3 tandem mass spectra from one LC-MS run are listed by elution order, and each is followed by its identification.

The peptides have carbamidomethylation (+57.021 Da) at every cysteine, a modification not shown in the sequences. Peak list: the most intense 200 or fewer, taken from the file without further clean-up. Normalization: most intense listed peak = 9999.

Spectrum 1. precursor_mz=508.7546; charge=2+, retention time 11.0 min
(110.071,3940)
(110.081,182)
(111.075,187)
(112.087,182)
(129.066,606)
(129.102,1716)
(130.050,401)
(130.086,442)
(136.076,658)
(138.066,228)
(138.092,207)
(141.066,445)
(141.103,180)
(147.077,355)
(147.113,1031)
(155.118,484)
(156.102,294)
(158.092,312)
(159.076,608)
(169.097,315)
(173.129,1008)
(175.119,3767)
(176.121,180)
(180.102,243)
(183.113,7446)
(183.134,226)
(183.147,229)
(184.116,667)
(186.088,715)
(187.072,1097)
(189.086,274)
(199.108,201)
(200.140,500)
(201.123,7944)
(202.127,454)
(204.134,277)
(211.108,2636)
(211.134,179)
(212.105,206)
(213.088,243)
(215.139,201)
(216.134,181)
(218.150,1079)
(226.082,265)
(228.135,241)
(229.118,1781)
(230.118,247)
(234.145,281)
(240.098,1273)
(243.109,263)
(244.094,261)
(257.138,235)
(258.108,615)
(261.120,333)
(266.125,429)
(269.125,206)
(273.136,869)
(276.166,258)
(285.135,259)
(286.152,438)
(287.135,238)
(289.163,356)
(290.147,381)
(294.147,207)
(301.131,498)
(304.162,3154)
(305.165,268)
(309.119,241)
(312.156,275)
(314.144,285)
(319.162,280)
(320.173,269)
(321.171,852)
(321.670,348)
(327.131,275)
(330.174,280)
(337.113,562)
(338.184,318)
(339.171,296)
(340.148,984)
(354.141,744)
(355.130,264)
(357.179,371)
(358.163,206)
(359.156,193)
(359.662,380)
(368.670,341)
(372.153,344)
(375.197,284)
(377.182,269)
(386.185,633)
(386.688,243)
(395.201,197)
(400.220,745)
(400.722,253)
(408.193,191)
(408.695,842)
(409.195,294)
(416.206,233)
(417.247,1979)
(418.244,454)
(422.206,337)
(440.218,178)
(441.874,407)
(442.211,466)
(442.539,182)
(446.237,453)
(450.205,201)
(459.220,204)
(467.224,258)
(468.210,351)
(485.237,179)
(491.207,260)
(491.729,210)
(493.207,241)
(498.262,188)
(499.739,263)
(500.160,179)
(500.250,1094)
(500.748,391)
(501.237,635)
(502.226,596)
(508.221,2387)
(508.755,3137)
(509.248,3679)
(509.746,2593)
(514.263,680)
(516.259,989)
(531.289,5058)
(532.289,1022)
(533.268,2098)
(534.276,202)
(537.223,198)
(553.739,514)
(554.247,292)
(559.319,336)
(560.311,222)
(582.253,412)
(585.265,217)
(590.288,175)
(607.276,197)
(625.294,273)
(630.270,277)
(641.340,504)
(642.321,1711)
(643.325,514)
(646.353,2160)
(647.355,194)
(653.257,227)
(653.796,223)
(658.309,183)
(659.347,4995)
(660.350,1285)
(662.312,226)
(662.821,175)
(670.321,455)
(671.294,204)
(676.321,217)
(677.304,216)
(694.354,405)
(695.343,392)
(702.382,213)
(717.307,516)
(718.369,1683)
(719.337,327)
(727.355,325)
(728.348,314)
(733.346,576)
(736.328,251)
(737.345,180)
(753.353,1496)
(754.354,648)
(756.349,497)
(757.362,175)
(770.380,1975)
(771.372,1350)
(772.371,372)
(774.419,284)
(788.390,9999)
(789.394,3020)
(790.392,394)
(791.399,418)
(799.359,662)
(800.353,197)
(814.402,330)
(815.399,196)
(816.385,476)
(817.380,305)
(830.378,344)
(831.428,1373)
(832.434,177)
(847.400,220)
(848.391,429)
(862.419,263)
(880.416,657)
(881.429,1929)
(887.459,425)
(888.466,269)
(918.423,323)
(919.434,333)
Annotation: [(175.119, "y(1) +R"), (304.162, "y(2) +E"), (417.247, "y(3) +L"), (531.289, "y(4) +N"), (659.347, "y(5) +Q"), (330.174, "y(5)^2"), (788.390, "y(6) +E"), (887.459, "y(7) +V"), (229.118, "b(2) +EV"), (358.163, "b(3) +E"), (158.092, "y(1)-17"), (286.152, "y(2)-18"), (287.135, "y(2)-17"), (400.220, "y(3)-17"), (514.263, "y(4)-17"), (641.340, "y(5)-18"), (642.321, "y(5)-17"), (321.171, "y(5)-18^2"), (770.380, "y(6)-18"), (386.185, "y(6)-17^2"), (211.108, "b(2)-18"), (340.148, "b(3)-18"), (468.210, "b(4)-18"), (582.253, "b(5)-18"), (695.343, "b(6)-18"), (201.123, "a(2)"), (508.755, "parent^2"), (200.140, "int(NL-28)"), (228.135, "int(NL)"), (240.098, "int(EQ-18)"), (243.109, "int(QN)"), (258.108, "int(EQ)"), (357.179, "int(VEQ)"), (112.087, "R-17 immonium"), (176.121, "y(1) M+1"), (202.127, "a(2) M+1"), (305.165, "y(2) M+1"), (321.670, "y(5)-18^2 M+1"), (386.688, "y(6)-17^2 M+1"), (532.289, "y(4) M+1"), (643.325, "y(5)-17 M+1"), (660.350, "y(5) M+1"), (789.394, "y(6) M+1"), (790.392, "y(6) M+2"), (888.466, "y(7) M+1")]
Candidates:
  EVEQNLER: 99%
Looks chimeric with: GEGQLSAAER (2+), giving b(2) 187.072, b(3) 244.094, b(4) 372.153, y(3) 375.197, y(4) 446.237, b(5) 485.237, y(5) 533.268, y(6) 646.353, y(8) 831.428

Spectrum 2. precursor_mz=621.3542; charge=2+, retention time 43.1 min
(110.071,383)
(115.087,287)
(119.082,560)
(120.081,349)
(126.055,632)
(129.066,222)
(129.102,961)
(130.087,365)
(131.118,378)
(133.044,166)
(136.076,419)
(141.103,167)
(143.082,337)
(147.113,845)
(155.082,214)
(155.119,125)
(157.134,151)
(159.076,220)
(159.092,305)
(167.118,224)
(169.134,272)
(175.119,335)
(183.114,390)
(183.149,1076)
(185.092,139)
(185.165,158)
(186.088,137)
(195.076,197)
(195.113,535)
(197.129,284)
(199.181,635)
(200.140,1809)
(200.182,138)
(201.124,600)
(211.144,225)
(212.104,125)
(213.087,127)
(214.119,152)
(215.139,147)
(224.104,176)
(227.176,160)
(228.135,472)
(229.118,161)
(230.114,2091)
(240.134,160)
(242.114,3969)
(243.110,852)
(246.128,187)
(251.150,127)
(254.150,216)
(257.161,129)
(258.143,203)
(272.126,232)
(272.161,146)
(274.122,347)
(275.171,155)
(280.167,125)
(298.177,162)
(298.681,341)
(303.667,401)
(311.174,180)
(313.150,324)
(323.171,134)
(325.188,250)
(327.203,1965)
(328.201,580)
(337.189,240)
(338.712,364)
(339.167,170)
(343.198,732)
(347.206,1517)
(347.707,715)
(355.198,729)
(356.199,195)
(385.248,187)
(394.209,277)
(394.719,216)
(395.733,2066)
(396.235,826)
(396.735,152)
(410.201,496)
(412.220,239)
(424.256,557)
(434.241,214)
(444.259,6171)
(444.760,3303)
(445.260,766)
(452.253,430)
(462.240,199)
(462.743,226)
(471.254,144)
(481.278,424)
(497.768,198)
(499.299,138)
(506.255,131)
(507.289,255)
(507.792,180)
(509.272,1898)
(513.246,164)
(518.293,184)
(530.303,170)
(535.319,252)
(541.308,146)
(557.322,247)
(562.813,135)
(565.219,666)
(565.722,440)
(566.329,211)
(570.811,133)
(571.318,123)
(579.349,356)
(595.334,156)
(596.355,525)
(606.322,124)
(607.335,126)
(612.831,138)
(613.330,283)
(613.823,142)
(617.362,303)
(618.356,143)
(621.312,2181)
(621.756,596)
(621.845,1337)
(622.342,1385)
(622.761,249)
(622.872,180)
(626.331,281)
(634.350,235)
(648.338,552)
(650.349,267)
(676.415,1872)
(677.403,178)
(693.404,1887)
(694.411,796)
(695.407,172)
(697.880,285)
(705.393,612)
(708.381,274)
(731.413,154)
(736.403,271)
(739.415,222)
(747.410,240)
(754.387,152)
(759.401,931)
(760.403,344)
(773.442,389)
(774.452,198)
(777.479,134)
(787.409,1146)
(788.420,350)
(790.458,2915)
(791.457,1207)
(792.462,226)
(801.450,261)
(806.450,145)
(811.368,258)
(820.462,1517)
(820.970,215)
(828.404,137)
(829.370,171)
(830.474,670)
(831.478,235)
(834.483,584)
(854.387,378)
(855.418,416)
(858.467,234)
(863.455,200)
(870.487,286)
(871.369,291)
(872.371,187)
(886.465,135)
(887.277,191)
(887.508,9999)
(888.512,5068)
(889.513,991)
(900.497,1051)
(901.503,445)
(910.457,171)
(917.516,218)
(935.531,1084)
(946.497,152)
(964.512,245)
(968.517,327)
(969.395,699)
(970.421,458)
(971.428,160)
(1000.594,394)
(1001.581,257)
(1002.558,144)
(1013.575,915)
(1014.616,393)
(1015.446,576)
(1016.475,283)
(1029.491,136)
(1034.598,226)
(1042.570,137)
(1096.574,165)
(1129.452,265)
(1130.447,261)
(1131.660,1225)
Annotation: [(175.119, "y(1) +R"), (499.299, "y(4) +PIN"), (596.355, "y(5) +P"), (693.404, "y(6) +P"), (347.206, "y(6)^2"), (790.458, "y(7) +P"), (395.733, "y(7)^2"), (887.508, "y(8) +P"), (444.259, "y(8)^2"), (1000.594, "y(9) +L"), (242.114, "b(3) +SGP"), (355.198, "b(4) +L"), (452.253, "b(5) +P"), (870.487, "y(8)-17"), (224.104, "b(3)-18"), (337.189, "b(4)-18"), (434.241, "b(5)-18"), (935.531, "b(10)-18"), (214.119, "a(3)"), (327.203, "a(4)"), (424.256, "a(5)"), (155.082, "int(GP)"), (167.118, "int(PP-28)"), (183.149, "int(PL-28)"), (195.113, "int(PP)"), (200.140, "int(IN-28)"), (211.144, "int(PL)"), (228.135, "int(IN)"), (325.188, "int(PIN)"), (347.707, "y(6)^2 M+1"), (356.199, "b(4) M+1"), (396.235, "y(7)^2 M+1"), (396.735, "y(7)^2 M+2"), (444.760, "y(8)^2 M+1"), (445.260, "y(8)^2 M+2"), (694.411, "y(6) M+1"), (791.457, "y(7) M+1"), (792.462, "y(7) M+2"), (888.512, "y(8) M+1"), (889.513, "y(8) M+2")]
Candidates:
  SGPLPPPPPINR: 99%

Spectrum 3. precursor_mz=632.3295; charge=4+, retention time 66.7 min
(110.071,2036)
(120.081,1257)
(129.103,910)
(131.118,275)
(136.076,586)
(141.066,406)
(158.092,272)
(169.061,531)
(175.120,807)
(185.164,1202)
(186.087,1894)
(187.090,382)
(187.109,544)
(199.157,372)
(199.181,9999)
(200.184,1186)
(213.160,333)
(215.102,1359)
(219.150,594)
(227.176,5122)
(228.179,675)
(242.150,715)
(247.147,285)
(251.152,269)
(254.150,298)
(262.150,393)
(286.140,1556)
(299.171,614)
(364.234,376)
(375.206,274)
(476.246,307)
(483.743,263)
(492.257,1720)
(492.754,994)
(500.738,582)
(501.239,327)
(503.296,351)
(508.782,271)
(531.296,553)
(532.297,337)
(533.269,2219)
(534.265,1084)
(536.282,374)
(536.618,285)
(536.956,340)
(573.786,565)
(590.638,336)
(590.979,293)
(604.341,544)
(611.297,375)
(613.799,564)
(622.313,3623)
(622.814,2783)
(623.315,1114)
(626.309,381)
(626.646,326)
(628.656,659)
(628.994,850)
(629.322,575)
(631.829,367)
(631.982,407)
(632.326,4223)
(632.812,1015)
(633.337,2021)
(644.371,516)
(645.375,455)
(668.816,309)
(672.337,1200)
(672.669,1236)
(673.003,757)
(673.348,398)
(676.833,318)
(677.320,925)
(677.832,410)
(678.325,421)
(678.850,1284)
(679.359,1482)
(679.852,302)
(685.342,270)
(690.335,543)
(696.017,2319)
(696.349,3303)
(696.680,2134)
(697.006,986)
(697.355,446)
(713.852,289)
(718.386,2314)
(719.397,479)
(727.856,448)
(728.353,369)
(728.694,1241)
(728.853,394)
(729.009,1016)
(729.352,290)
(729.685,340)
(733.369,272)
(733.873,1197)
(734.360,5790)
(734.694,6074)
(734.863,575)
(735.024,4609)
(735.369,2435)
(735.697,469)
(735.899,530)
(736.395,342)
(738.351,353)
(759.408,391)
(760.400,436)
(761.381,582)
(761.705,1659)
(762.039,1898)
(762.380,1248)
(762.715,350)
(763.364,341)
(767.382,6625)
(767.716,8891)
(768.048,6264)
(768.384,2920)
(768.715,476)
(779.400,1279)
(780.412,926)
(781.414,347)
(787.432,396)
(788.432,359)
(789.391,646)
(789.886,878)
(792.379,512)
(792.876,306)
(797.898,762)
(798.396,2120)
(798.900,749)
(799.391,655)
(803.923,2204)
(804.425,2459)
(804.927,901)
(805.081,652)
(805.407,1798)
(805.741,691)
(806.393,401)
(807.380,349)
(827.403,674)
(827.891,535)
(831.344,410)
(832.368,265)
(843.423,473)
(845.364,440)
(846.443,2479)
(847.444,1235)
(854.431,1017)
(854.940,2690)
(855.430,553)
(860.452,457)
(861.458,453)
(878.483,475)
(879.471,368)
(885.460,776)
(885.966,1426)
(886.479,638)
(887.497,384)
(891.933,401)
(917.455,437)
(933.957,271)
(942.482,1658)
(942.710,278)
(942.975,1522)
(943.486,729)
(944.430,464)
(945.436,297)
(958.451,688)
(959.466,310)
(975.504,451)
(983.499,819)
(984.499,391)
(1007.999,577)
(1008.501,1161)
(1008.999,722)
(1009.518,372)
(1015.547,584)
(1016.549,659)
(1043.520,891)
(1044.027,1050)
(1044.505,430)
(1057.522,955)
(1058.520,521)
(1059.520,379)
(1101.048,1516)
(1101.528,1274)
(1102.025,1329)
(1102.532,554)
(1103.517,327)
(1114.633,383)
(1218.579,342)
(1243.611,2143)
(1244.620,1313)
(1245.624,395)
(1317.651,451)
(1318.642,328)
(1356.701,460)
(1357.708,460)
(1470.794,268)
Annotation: [(175.120, "y(1) +R"), (262.150, "y(2) +S"), (503.296, "y(4) +LQ"), (604.341, "y(5) +T"), (718.386, "y(6) +N"), (846.443, "y(7) +Q"), (983.499, "y(8) +H"), (492.257, "y(8)^2"), (573.786, "y(9)^2 +Y"), (1243.611, "y(10) +P"), (622.313, "y(10)^2"), (1356.701, "y(11) +L"), (678.850, "y(11)^2"), (803.923, "y(13)^2 +HL"), (536.282, "y(13)^3"), (885.460, "y(14)^2 +Y"), (590.638, "y(14)^3"), (942.482, "y(15)^2 +N"), (628.656, "y(15)^3"), (1007.999, "y(16)^2 +M"), (672.337, "y(16)^3"), (1043.520, "y(17)^2 +A"), (696.017, "y(17)^3"), (1101.048, "y(18)^2 +D"), (734.360, "y(18)^3"), (767.382, "y(19)^3 +V"), (805.081, "y(20)^3 +L"), (227.176, "b(2) +LL"), (1057.522, "b(9)"), (158.092, "y(1)-17"), (483.743, "y(8)-17^2"), (613.799, "y(10)-17^2"), (933.957, "y(15)-17^2"), (199.181, "a(2)"), (632.326, "parent^4"), (185.164, "int(LV-28)"), (187.109, "int(VD-28)"), (213.160, "int(LV)"), (215.102, "int(VD)"), (242.150, "int(LQ)"), (251.152, "int(HL)"), (286.140, "int(VDA)"), (364.234, "int(HLL)"), (110.071, "H immonium"), (136.076, "Y immonium"), (200.184, "a(2) M+1"), (228.179, "b(2) M+1"), (536.618, "y(13)^3 M+1"), (536.956, "y(13)^3 M+2"), (622.814, "y(10)^2 M+1"), (623.315, "y(10)^2 M+2"), (628.994, "y(15)^3 M+1"), (672.669, "y(16)^3 M+1"), (673.003, "y(16)^3 M+2"), (696.349, "y(17)^3 M+1"), (696.680, "y(17)^3 M+2"), (734.694, "y(18)^3 M+1"), (735.024, "y(18)^3 M+2"), (767.716, "y(19)^3 M+1"), (768.048, "y(19)^3 M+2"), (768.384, "y(19)^3 M+3"), (804.425, "y(13)^2 M+1"), (804.927, "y(13)^2 M+2"), (847.444, "y(7) M+1"), (885.966, "y(14)^2 M+1"), (942.975, "y(15)^2 M+1"), (984.499, "y(8) M+1"), (1008.501, "y(16)^2 M+1"), (1008.999, "y(16)^2 M+2"), (1044.027, "y(17)^2 M+1"), (1058.520, "b(9) M+1"), (1059.520, "b(9) M+2"), (1244.620, "y(10) M+1"), (1245.624, "y(10) M+2"), (1357.708, "y(11) M+1")]
Candidates:
  LLVDAMNYHLLPYHQNTLQSR: 99%
Looks chimeric with: VEKPLYGVEVFVGETAR (3+), giving y(4) 476.246, y(5) 533.269, b(7) 787.432, b(9) 1015.547

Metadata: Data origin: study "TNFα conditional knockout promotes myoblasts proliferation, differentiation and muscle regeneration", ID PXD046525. Source species: Mus musculus. The digestion used trypsin. Precursors were fragmented using HCD; instrument: Orbitrap Exploris 480.